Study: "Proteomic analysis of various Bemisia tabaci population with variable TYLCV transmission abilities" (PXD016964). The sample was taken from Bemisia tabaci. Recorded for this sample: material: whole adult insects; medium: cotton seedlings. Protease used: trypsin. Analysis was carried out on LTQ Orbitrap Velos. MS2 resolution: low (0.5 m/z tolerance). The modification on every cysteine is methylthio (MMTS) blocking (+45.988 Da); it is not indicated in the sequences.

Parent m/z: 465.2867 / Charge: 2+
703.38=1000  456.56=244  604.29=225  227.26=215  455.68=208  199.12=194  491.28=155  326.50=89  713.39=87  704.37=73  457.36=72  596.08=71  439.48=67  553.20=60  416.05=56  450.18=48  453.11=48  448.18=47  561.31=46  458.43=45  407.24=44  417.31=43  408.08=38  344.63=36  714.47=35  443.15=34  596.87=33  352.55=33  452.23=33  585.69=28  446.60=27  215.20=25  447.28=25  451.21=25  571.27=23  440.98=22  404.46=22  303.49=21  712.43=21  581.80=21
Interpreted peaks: {"404.46": "y3", "491.28": "y4", "604.29": "y5", "703.38": "y6", "227.26": "b2", "326.50": "b3", "439.48": "b4", "199.12": "a2", "456.56": "prec-H2O 2+", "704.37": "y6 13C"}
Best hit: LIVLSQEK, 0.98
Calculated monoisotopic mass: 928.5593 Da
Mass error: -0.5 ppm
Share of listed intensity explained: 63%
Source protein: Intersectin-1 (BEMITA_LOCUS5913, A0A9P0F323)
Protein positions: 632-639
Protein's organism: Bemisia tabaci